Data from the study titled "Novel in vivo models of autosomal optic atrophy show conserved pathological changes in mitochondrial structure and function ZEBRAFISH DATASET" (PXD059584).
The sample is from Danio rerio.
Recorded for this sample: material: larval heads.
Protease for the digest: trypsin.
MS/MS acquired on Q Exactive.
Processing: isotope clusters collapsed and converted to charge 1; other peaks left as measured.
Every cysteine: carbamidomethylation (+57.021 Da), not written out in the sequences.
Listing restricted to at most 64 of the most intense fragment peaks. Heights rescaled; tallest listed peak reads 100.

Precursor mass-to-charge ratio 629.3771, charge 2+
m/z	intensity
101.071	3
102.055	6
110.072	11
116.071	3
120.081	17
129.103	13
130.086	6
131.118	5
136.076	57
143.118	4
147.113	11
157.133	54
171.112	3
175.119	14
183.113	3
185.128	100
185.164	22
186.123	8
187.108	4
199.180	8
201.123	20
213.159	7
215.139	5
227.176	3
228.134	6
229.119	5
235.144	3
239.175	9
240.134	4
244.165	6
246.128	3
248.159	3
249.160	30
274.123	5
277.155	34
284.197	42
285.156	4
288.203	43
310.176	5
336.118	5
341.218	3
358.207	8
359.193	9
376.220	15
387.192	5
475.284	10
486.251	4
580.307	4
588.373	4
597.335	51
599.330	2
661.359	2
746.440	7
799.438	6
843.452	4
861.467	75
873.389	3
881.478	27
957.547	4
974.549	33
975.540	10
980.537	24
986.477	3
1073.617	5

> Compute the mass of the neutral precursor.
The calculation (m/z − 1.00728) × 2 returns 1256.740 Da.

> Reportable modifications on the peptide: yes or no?
Yes: deamidation on N5.

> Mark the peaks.
147.113 y1, 248.159 y2, 376.220 y3, 475.284 y4, 588.373 y5, 746.440 y7, 861.467 y8, 974.549 y9, 1073.617 y10, 185.128 b2, 284.197 b3, 129.103 y1-H2O, 130.086 y1-NH3, 358.207 y3-H2O, 359.193 y3-NH3, 843.452 y8-H2O, 157.133 a2, 185.164 int(LV-CO), 201.123 int(LN(deam)-CO), 213.159 int(LV), 215.139 int(TL), 228.134 int(VQ), 229.119 int(LN(deam)), 341.218 int(LVQ), 101.071 imm(Q)

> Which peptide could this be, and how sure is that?
ALVLN(deam)GTLVQTK
Est. probability: 0.99

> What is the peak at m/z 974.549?
The ion y9 accounts for m/z 974.549: the last 9 residues (LNGTLVQTK), charge 1+.